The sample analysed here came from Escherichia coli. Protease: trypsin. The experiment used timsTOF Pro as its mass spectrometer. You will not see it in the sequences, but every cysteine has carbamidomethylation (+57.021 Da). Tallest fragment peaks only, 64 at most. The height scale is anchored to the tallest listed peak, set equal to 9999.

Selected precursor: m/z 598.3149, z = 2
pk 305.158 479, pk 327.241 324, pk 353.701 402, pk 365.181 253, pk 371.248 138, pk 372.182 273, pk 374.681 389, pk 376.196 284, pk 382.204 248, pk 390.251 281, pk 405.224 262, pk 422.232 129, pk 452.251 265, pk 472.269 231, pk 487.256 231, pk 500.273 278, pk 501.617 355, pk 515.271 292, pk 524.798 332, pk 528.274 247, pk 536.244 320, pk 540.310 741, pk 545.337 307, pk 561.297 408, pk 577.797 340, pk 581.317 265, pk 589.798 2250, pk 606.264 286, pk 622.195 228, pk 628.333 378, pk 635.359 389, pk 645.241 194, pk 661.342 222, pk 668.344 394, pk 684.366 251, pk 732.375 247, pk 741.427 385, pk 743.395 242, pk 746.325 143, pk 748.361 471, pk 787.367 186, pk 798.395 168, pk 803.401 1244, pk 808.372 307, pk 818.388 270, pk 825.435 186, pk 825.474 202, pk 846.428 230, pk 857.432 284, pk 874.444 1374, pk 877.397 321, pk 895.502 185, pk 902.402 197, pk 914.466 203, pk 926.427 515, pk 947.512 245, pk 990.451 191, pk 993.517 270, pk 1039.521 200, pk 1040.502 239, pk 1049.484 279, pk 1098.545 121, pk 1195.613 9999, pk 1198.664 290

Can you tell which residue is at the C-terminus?
Arginine, symbol R.

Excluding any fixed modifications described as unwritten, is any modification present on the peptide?
Modifications to report: none.

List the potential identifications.
RLEEAGFAFR, probability 99%

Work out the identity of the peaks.
305.158 y2-17 | 376.196 y3-17 | 382.204 b3-17 | 528.274 b4 | 589.798 prec-17^2 | 668.344 y6 | 803.401 b7 | 857.432 b8-17 | 874.444 b8 | 926.427 y8 | 1039.521 y9 | 1195.613 prec

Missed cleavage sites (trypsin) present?
1 altogether: after R1.